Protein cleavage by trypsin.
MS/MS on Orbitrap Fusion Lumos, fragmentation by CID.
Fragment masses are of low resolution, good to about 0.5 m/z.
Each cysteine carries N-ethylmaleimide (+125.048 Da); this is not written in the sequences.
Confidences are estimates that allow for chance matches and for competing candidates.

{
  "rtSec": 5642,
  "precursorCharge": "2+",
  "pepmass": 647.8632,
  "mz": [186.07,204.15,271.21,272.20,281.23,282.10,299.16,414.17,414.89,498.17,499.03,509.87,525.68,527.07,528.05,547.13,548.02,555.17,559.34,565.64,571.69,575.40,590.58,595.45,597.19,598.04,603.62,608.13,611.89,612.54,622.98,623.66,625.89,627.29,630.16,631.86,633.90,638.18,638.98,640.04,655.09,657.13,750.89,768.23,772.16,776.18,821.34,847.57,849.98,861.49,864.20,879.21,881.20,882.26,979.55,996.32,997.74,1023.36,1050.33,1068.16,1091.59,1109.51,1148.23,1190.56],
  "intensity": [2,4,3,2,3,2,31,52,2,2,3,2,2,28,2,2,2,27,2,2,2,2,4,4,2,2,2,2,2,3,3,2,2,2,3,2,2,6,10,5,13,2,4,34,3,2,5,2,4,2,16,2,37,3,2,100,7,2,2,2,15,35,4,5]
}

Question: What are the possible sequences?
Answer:
  NAICLQLPIGK, 0.99

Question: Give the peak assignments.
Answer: 204.15 (y2) | 299.16 (b3 or y3-H2O) | 414.17 (y4) | 499.03 (a4) | 509.87 (b4-NH3) | 527.07 (b4 or y5) | 555.17 (y9 2+) | 622.98 (b5-NH3) | 638.18 (y6-NH3) | 638.98 (prec-H2O 2+) | 655.09 (y6) | 768.23 (y7 or b6) | 864.20 (b7-NH3) | 881.20 (b7) | 882.26 (b7 M+1) | 996.32 (y8) | 1091.59 (b9) | 1109.51 (y9) | 1148.23 (b10)

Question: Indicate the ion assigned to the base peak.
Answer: The signal at m/z 996.32 corresponds to y8, namely the last 8 residues (CLQLPIGK), charge 1+.